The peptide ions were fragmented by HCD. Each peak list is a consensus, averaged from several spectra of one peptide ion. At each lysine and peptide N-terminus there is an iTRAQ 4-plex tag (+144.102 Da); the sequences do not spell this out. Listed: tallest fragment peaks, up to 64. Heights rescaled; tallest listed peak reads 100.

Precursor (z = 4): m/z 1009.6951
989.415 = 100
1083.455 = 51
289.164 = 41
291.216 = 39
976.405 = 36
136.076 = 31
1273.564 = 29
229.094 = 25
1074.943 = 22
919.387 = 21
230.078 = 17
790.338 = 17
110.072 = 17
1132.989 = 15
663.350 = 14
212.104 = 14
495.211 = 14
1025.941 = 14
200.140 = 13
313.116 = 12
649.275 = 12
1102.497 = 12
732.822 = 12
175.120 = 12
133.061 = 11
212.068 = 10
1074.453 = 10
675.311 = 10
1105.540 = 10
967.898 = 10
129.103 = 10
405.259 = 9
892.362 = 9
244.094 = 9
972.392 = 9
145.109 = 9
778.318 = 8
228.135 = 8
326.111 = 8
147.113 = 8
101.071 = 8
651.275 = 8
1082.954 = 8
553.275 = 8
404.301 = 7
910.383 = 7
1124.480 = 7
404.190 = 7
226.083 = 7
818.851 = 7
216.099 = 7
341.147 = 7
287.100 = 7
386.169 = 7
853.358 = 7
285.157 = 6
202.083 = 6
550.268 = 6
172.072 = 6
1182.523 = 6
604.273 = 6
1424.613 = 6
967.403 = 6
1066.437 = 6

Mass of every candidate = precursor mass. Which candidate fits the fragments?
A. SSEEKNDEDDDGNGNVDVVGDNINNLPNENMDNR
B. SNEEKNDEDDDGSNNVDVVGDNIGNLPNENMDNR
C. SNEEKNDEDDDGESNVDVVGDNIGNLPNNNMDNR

B. Tally of matched b and y ions: 11 for A, 23 for B and 11 for C.

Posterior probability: 0.99
Annotated peaks: 145.109: tag ion; 172.072: int. GN; 175.120: y1; 200.140: int. NI-CO; 202.083: int. SN; 212.104: int. PN; 216.099: int. NE-CO; 226.083: int. NE-H2O; 228.135: int. NI; 229.094: int. NN; 230.078: int. ND; 244.094: int. NE; 285.157: int. NIG; 287.100: int. GDN; 289.164: y2; 341.147: int. PNE; 386.169: int. VGDN; 404.190: y3; 495.211: y8++; 553.275: b7++; 604.273: b4; 649.275: y5; 675.311: b9++; 732.822: b10++; 778.318: y6; 790.338: b11++; 818.851: b12++; 853.358: b13-H2O++; 892.362: y7; 910.383: b14-H2O++; 919.387: b14++; 967.403: b15-H2O++; 967.898: b15-NH3++; 972.392: y8-NH3; 976.405: b15++; 989.415: y8; 1025.941: b16++; 1074.453: b17-H2O++; 1074.943: b17-NH3++; 1083.455: b17++; 1102.497: y9; 1105.540: b7; 1124.480: b18-NH3++; 1132.989: b18++; 1182.523: b19++; 1273.564: y11